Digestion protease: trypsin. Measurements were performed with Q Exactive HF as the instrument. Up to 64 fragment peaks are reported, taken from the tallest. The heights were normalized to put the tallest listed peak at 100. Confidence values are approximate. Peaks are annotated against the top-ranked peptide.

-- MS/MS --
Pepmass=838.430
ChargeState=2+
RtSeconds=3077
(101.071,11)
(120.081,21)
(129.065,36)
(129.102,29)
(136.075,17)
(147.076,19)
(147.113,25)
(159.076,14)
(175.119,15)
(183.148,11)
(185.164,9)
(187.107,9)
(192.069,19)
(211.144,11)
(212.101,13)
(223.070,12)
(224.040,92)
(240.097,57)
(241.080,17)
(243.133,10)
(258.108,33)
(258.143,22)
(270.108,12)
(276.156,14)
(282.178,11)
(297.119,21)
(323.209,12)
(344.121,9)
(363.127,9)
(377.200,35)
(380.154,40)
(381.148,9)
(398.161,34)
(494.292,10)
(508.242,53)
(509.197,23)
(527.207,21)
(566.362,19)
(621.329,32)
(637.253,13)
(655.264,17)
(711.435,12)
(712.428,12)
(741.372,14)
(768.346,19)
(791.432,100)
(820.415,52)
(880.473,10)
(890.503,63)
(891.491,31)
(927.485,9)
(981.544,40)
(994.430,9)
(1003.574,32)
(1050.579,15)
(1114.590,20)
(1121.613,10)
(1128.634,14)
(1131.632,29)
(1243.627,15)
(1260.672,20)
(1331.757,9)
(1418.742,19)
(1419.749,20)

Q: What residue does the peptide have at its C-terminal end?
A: Lysine, K.

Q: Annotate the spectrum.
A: y1 +K (147.113), y2 +E (276.156), y3 +T (377.200), y4 +M (508.242), y5 +I (621.329), y7 +GL (791.432), y8 +V (890.503), y9 +L (1003.574), y10 +Q (1131.632), y11 +E (1260.672), y13 +GT (1418.742), b2 +EQ (258.108), y1-H2O (129.102), y2-H2O (258.143), b2-H2O (240.097), b2-NH3 (241.080), b3-H2O (297.119), b4-H2O (398.161), b5-H2O (527.207), b6-H2O (655.264), b7-H2O (768.346), int(GT) (159.076), Q immonium (101.071), y13 13C (1419.749)

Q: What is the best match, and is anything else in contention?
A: EQGTEQLVGLIMTEK
Reliability: 0.99

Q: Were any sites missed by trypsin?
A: None were missed.

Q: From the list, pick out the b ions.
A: b2.